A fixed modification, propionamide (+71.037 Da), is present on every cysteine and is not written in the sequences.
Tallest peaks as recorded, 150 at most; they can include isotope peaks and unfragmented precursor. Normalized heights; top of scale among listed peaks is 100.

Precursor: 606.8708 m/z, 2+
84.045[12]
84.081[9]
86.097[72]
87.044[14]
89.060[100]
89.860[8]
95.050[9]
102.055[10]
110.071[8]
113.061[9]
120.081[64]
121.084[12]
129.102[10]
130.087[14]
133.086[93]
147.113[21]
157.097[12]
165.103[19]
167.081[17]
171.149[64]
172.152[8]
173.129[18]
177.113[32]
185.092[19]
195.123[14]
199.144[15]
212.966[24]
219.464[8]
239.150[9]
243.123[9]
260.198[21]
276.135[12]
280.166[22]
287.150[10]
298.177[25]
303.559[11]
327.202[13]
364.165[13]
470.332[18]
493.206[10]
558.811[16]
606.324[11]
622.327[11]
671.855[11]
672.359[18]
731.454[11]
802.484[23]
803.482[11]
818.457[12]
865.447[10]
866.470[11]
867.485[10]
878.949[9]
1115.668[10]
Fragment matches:
m/z 84.08: immonium K-NH3
m/z 86.10: immonium L/I
m/z 120.08: immonium F
m/z 121.08: immonium F iso1
m/z 129.10: y1-H2O
m/z 130.09: y1-NH3
m/z 147.11: y1
m/z 157.10: a2
m/z 167.08: b2-H2O
m/z 185.09: b2
m/z 260.20: y2
m/z 280.17: b3-H2O
m/z 298.18: b3
m/z 470.33: y4
m/z 731.45: y6
m/z 802.48: y7
m/z 803.48: y7 iso1
Peptide: PSLLANFPLLK
Assignment confidence: high, 99%
PTMs: none
Elemental formula: C59H97N13O14
Calculated monoisotopic mass: 1211.7278 Da
Matched intensity: 36%
Bonds covered: 7 of 10
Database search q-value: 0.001
Stretches of unproven order: P1-S2, N6-F7, P8-L9

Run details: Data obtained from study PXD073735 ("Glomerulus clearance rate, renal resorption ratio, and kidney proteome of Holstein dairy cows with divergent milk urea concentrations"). Species: Bos taurus. Conditions of this sample: strain: German Holstein; material: kidney cortex and medulla; medium: total mixed ration, 15% crude protein. Digestion of the proteins employed trypsin. The instrument used was Q Exactive HF.